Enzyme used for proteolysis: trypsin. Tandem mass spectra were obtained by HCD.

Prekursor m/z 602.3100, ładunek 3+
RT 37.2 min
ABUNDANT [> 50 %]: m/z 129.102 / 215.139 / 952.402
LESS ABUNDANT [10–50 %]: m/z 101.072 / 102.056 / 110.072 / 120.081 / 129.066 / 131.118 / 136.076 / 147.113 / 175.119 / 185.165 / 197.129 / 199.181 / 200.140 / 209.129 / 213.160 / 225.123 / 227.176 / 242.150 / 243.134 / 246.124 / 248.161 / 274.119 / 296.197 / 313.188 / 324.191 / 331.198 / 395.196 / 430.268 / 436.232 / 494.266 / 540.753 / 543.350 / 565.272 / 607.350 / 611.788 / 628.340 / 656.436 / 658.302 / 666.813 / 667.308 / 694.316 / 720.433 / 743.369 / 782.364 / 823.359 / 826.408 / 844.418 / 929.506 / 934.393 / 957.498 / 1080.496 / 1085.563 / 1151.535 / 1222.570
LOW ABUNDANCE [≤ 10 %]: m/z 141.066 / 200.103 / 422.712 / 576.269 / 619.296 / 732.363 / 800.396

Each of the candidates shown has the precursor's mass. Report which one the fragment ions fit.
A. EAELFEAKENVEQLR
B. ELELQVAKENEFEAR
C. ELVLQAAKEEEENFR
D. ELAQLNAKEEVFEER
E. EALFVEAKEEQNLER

It's C: ELVLQAAKEEEENFR. b and y ions matched: 1 for A, 2 for B, 14 for C, 2 for D and 2 for E.

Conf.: 0.99
Peak labels:
mz,ion
101.072,immonium Q
102.056,a(1)
120.081,immonium F
175.119,y(1)
185.165,internal LV-CO
200.103,internal QA
200.140,internal AK
213.160,internal LV
215.139,a(2)
225.123,b(2)-H2O
242.150,internal LQ
243.134,b(2)
313.188,internal LQA
324.191,b(3)-H2O
436.232,y(3)
540.753,y(8)++
565.272,y(4)
576.269,y(9)++
611.788,y(10)++
666.813,y(11)-H2O++
667.308,y(11)-NH3++
694.316,y(5)
732.363,y(12)++
823.359,y(6)
934.393,y(7)-H2O
952.402,y(7)
1080.496,y(8)
1151.535,y(9)
1222.570,y(10)